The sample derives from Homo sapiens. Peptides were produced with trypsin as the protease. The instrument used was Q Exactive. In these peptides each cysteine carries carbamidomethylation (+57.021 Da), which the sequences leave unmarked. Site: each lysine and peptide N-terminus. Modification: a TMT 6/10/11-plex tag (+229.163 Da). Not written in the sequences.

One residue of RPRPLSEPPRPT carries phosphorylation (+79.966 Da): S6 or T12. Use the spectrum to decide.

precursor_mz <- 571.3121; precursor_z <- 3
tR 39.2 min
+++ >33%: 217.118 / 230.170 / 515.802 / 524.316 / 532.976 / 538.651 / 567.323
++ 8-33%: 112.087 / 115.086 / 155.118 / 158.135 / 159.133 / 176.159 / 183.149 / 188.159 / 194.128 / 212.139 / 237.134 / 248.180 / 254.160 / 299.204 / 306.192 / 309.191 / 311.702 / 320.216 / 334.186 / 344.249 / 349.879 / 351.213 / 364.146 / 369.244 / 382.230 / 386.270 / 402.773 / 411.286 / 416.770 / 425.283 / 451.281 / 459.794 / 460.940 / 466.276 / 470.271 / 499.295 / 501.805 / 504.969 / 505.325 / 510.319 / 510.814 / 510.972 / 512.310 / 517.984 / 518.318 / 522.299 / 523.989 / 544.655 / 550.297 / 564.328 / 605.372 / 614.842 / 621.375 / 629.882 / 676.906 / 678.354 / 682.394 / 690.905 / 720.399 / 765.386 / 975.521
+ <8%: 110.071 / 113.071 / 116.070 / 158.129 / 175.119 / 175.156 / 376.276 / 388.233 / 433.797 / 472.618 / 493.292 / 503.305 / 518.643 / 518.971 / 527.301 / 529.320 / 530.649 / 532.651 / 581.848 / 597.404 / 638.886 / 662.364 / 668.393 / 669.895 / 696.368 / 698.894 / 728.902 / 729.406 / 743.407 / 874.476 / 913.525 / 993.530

Take y2 at 217.118, y4 at 470.271 and y5 at 567.323: this evidence fits S6 and not T12. It is on S6, making the peptide RPRPLS(+79.97)EPPRPT.

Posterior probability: 0.99
Peak assignments:
ion	m/z
immonium R-17	112.09
y2	217.12
whole tag	230.17
b3-17^2	311.70
b3^2	320.22
int. PRP	351.21
b1	386.27
b5-17^2	416.77
b5^2	425.28
b6-98^2	459.79
y4	470.27
b7-98^2	524.32
precursor-98^3	538.65
y5-17	550.30
y5	567.32
y11-98^2	614.84
y6-18	678.35
y6	696.37
y7-98	765.39
y9-98	975.52